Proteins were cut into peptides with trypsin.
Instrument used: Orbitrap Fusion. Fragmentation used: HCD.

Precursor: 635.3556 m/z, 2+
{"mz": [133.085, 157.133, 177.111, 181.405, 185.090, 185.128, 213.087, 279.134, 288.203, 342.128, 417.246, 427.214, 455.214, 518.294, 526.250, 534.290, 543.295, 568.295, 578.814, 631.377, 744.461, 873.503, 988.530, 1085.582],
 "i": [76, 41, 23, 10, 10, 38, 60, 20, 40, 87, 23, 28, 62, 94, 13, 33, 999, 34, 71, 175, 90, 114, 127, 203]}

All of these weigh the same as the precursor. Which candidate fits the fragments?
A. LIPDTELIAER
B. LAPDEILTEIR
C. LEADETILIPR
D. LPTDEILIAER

B.

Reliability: 99%
Annotation:
288.203	y2
417.246	y3
518.294	y4
631.377	y5
744.461	y6
873.503	y7
988.530	y8
1085.582	y9
543.295	y9²⁺
578.814	y10²⁺
185.128	b2
526.250	b5
534.290	y9-H2O²⁺
157.133	a2
185.090	internal PD-CO
213.087	internal PD
342.128	internal PDE
455.214	internal PDEI
568.295	internal PDEIL